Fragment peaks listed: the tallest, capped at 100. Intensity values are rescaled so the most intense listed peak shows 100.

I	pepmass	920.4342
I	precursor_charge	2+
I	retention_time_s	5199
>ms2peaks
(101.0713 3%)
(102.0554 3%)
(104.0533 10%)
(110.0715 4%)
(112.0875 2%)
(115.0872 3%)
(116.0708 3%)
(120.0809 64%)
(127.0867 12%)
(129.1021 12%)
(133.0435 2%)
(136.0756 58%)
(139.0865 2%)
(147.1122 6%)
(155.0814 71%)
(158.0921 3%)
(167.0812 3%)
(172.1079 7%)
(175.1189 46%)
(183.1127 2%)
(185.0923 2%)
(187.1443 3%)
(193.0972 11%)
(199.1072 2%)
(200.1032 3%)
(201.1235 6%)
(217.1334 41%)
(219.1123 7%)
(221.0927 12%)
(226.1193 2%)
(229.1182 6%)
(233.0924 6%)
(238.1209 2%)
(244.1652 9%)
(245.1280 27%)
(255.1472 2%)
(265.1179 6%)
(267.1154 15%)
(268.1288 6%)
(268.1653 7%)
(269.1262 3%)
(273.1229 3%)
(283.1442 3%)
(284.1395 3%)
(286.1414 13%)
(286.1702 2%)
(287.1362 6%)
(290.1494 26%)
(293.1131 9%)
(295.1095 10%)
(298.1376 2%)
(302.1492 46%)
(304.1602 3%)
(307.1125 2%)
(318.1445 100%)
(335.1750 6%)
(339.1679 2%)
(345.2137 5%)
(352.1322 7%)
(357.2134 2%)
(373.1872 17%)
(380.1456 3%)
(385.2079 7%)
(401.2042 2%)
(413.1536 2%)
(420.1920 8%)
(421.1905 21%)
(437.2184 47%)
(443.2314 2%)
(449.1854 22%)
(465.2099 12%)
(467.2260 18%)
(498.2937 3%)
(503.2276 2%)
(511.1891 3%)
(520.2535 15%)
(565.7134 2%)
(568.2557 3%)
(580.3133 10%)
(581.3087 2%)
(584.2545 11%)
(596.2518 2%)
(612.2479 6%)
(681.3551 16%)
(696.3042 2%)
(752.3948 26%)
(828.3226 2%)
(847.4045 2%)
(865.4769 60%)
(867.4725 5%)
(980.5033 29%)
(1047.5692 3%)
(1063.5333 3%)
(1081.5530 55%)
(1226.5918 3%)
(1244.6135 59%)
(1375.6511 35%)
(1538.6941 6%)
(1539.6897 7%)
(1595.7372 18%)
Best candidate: FPGYMYTDLATIYER
Confidence: 0.99
Mods: none | Theoretical neutral mass: 1838.8549 Da | Mass error: -0.6 ppm | Explained intensity: 78% | Measured neutral mass: 1838.854 Da
Explained peaks: [(318.1445, "PGY internal"), (155.0814, "PG internal"), (120.0809, "F immonium"), (865.4769, "y7"), (1244.6135, "y10"), (136.0756, "Y immonium"), (1081.5530, "y9"), (437.2184, "a4"), (175.1189, "y1"), (302.1492, "b3"), (217.1334, "a2"), (1375.6511, "y11"), (980.5033, "y8"), (245.1280, "b2"), (752.3948, "y6"), (449.1854, "PGYM internal"), (1595.7372, "y13"), (467.2260, "y3"), (681.3551, "y5"), (267.1154, "YM-CO internal"), (465.2099, "b4"), (221.0927, "GY internal"), (127.0867, "PG-CO internal"), (193.0972, "GY-CO internal"), (104.0533, "M immonium"), (580.3133, "y4"), (295.1095, "YM internal"), (293.1131, "YE internal"), (352.1322, "GYM internal"), (612.2479, "PGYMY internal"), (265.1179, "YT internal"), (201.1235, "DL-CO internal"), (229.1182, "DL internal"), (287.1362, "y2-NH3"), (102.0554, "E immonium"), (304.1602, "y2"), (1226.5918, "y10-H2O"), (568.2557, "a5"), (158.0921, "y1-NH3"), (1063.5333, "y9-H2O"), (380.1456, "YTD internal"), (284.1395, "b3-H2O"), (596.2518, "b5"), (112.0875, "R-NH3 immonium"), (401.2042, "TDLA internal")]

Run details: Taxon: Homo sapiens. Fragmentation was carried out by HCD.